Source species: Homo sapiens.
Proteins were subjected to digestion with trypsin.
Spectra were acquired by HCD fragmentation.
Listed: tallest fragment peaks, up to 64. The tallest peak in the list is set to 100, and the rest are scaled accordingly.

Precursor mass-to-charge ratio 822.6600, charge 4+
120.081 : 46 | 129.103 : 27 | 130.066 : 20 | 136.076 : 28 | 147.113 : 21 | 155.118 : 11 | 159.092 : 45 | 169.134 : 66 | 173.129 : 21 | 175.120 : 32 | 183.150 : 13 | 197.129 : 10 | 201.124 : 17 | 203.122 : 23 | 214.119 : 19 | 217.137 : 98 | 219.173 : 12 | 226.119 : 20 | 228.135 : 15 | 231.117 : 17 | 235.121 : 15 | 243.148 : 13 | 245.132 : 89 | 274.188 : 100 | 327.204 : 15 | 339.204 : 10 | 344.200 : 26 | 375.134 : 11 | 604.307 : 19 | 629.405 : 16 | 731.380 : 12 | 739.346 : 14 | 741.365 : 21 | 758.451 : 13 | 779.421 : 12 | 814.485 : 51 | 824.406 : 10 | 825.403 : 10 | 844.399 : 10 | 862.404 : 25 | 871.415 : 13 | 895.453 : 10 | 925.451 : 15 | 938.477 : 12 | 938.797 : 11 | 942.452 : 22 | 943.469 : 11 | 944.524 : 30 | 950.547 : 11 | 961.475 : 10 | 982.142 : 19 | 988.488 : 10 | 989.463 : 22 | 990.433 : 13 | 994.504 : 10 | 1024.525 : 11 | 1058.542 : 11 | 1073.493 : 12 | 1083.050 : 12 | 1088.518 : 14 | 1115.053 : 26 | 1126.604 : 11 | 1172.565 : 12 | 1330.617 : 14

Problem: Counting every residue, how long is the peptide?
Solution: Number of residues: 27.

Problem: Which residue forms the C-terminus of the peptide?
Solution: Arginine, i.e. R.

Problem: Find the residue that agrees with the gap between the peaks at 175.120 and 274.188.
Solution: The peaks are 99.068 apart, matching valine (V) with residue mass 99.068.

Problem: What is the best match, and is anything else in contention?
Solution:
1. IMVMENVNKPQLWNIFNQVTM(ox)HSQDVR, almost certain

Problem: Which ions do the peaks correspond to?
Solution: 120.081 [Imm-F]; 159.092 [Imm-W]; 173.129 [int VT-CO]; 175.120 [y1]; 201.124 [int VT]; 203.122 [int MV-CO]; 214.119 [int NV]; 217.137 [a2]; 226.119 [int PQ]; 228.135 [int NI]; 231.117 [int MV]; 243.148 [int NK]; 245.132 [b2]; 274.188 [y2]; 339.204 [int PQL]; 344.200 [b3]; 375.134 [int MEN]; 604.307 [y5]; 739.346 [y12^2]; 741.365 [y6]; 824.406 [y20^3]; 844.399 [y14-NH3^2]; 895.453 [b22^3]; 925.451 [y8-CH4SO]; 938.477 [y23^3]; 982.142 [y24^3]; 1024.525 [y9-CH4SO]; 1083.050 [y18-CH4SO^2]; 1088.518 [y9]; 1115.053 [y18^2]; 1330.617 [y11]

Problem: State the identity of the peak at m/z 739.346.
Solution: The identity of the m/z 739.346 peak is y12^2: the last 12 residues (FNQVTMHSQDVR), charge 2+.

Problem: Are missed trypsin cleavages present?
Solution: Count: 0.

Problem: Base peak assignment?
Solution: Ion y2 is the peak at m/z 274.188: the last 2 residues (VR), charge 1+.